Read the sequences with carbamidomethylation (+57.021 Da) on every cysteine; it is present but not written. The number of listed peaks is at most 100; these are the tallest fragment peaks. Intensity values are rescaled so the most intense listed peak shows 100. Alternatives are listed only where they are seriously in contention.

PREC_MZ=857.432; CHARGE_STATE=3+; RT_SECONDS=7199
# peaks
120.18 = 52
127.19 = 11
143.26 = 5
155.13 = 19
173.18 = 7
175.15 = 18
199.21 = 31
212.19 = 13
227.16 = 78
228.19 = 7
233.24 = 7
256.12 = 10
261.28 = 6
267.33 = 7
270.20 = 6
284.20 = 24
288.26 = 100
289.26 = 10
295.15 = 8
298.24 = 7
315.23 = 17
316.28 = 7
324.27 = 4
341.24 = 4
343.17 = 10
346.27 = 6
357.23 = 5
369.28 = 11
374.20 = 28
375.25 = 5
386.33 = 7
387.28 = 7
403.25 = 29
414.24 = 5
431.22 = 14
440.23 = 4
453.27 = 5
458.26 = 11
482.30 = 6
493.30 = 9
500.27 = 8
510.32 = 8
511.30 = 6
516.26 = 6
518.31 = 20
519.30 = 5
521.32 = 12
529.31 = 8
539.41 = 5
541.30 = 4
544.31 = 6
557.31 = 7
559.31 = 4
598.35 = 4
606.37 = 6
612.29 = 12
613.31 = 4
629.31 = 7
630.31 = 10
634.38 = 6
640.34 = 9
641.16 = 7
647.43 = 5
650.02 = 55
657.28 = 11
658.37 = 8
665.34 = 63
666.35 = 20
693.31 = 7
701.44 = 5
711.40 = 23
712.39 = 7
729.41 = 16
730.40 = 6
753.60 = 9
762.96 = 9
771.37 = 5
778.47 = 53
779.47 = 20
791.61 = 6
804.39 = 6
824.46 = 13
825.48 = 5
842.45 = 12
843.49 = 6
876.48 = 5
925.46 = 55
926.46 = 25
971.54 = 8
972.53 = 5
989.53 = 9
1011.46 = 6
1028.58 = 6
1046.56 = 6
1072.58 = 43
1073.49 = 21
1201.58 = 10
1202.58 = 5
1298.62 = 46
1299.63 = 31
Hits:
#1 ATGIADTVLFGPEPEFFLFDDIR (99%)
PTMs: none | Chemical formula: C121H176N26O36 | Theoretical neutral mass: 2569.2741 Da | Intensity explained: 64% | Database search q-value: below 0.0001 | Order not shown by the fragments: A1-T2, G3-I4, P12-E13
Peak annotations:
mz,ion
288.26,y2
665.34,y5
650.02,y10++
925.46,y7
778.47,y6
120.18,F immonium
1298.62,y10
1072.58,y8
1299.63,y10 iso1
403.25,y3
926.46,y7 iso1
711.40,b8-H2O
1073.49,y8 iso1
666.35,y5 iso1
518.31,y4
779.47,y6 iso1
155.13,b2-H2O
175.15,y1
315.23,a4
729.41,b8
824.46,b9-H2O
212.19,b3-H2O
612.29,b7-H2O
842.45,b9
343.17,b4
1201.58,y9
630.31,b7
762.96,y12++
989.53,b10
529.31,b6
500.27,y4-H2O
173.18,b2
712.39,b8-H2O iso1
1028.58,b11-H2O
843.49,b9 iso1
1046.56,b11
791.61,y13++
730.40,b8 iso1
270.20,y2-H2O
1202.58,y9 iso1
519.30,y4 iso1
825.48,b9-H2O iso1
647.43,y5-H2O
701.44,a8
414.24,b5
613.31,b7-H2O iso1

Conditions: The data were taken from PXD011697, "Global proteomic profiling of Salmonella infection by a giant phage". Sample details: organism: Salmonella enterica serovar Typhimurium; material: cells; medium: M9CA medium with glucose. Digestion was done with trypsin. The spectra were recorded on Orbitrap Fusion Lumos. The fragment scans are low resolution (about ±0.5 m/z).